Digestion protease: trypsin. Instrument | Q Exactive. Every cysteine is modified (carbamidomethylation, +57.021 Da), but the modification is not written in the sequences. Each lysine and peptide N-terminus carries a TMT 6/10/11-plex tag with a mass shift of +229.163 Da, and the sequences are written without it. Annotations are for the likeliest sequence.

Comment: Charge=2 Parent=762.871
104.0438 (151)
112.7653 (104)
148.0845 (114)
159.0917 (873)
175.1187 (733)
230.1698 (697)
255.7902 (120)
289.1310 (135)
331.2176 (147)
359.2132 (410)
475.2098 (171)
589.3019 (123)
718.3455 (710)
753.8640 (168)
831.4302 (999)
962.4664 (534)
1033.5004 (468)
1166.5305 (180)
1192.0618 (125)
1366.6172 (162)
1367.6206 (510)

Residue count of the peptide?
The peptide has 10 residues.

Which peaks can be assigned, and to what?
imm W 159.0917, y1 175.1187, tag ion 230.1698, y2-NH3 289.1310, a1 331.2176, b1 359.2132, y3-NH3 475.2098, b3 589.3019, b4 718.3455, precursor-H2O 2+ 753.8640, b5 831.4302, b6 962.4664, b7 1033.5004, y9 1166.5305

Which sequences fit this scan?
ETEELMAWMR
Certainty: 99%

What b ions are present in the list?
b1, b3, b4, b5, b6 and b7.

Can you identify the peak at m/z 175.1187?
m/z 175.1187 represents y1, namely the last residue (R), charge 1+.

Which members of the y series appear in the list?
y1 and y9.

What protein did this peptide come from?
Heat shock protein 75 kDa, mitochondrial (TRAP1, Q12931), residues 578 to 587.